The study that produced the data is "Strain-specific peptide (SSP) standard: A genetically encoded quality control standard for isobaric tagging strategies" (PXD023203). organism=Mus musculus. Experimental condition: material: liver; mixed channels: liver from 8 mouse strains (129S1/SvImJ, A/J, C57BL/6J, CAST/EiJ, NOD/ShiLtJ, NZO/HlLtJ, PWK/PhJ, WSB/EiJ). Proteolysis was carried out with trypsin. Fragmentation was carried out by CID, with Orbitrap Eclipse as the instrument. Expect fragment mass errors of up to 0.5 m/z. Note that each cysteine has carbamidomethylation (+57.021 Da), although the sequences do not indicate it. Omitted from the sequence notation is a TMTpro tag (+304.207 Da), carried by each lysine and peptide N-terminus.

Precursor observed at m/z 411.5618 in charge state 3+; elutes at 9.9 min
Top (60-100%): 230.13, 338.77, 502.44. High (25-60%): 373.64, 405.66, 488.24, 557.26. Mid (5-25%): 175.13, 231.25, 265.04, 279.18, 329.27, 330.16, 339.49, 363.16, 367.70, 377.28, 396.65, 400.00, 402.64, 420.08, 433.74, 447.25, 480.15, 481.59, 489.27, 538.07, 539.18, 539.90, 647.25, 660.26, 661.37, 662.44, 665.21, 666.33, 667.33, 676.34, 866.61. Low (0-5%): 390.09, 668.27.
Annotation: 230.13 [y2 +PN], 480.15 [y4 +IH], 676.34 [y6 +PV], 338.77 [y6++], 420.08 [b1 +D], 557.26 [b2 +H], 279.18 [b2++], 377.28 [b4++ +PV], 866.61 [b5 +I], 433.74 [b5++], 502.44 [b6++ +H], 539.18 [b2-H2O], 405.66 [precursor-H2O+++]
Sequences that fit:
1. DHPVIHPN [very likely]
Error: +0.1 ppm
Explained intensity: 57%
Protein's organism: Mus musculus
Observed mass: 1231.664 Da